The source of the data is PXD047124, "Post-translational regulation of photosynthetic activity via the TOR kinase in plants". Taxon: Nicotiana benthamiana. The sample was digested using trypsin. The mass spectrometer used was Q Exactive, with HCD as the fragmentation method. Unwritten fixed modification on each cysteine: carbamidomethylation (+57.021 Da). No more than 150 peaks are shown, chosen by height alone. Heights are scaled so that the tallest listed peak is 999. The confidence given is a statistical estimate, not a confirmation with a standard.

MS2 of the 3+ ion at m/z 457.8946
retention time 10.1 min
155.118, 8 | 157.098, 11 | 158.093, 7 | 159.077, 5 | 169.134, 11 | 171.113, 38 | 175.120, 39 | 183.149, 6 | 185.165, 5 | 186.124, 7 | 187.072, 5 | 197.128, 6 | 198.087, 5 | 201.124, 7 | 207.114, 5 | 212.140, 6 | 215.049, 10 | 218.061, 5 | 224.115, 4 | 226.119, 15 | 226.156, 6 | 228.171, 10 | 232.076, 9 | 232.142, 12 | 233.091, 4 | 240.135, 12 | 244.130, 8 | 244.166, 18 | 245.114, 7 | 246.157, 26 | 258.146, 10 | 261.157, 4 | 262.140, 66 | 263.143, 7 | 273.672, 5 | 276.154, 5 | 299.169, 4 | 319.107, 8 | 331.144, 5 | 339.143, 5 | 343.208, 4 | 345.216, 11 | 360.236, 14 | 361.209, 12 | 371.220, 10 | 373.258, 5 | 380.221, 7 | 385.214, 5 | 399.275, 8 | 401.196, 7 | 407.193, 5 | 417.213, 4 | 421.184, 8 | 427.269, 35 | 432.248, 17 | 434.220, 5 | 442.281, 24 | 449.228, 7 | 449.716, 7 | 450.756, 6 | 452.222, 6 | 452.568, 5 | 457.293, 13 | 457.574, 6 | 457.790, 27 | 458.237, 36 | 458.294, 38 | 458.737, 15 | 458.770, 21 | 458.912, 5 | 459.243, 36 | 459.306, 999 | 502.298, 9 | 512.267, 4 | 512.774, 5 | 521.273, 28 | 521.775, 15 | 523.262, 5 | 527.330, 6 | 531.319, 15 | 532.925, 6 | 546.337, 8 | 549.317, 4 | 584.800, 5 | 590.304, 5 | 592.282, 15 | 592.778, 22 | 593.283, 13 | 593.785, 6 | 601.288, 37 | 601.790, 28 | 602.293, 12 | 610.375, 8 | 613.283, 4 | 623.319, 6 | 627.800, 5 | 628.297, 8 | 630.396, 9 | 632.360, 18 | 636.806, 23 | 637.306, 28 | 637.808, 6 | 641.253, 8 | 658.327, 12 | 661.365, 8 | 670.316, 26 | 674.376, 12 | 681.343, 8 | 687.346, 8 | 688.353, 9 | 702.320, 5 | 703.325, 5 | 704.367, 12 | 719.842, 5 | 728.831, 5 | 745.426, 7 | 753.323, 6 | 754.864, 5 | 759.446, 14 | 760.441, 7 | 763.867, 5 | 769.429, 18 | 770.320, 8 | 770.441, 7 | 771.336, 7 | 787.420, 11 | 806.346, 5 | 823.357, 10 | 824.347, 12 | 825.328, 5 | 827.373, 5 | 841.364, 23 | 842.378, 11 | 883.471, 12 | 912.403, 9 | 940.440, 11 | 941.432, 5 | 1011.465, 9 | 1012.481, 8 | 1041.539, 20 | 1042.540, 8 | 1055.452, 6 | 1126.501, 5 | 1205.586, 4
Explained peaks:
b2	171.113
y2-H2O	244.130
y2-NH3	245.114
y2	262.140
y2 isotope	263.143
internal CGT	319.107
b3	331.144
y3	361.209
y7 2+	385.214
y11 3+	401.196
b8 2+	421.184
y4	432.248
p-NH3 3+	452.222
y10-H2O 2+	512.267
y10-H2O 2+ isotope	512.774
y10 2+	521.273
y10 2+ isotope	521.775
y5	531.319
y11-H2O 2+	592.282
y11-NH3 2+	592.778
y11-NH3 2+ isotope	593.283
y11-NH3 2+ 2nd isotope	593.785
y11 2+	601.288
y11 2+ isotope	601.790
y11 2+ 2nd isotope	602.293
b12 2+	613.283
y12-H2O 2+	627.800
y12-NH3 2+	628.297
y6	632.360
y12 2+	636.806
y12 2+ isotope	637.306
y12 2+ 2nd isotope	637.808
y7	769.429
b8-H2O	823.357
b8-NH3	824.347
b8	841.364
y8	883.471
b9	940.440
b10	1011.465
y10	1041.539
y10 isotope	1042.540
Shortlist:
1. VACGTNHTVAVDK [99%]
PTMs: only the fixed ones; Elemental formula: C56H94N18O20S; Intensity explained: 24%; Bond coverage: 11 of 12; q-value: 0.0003; Observed mass: 1370.662 Da; Stretches of unproven order: G4-T5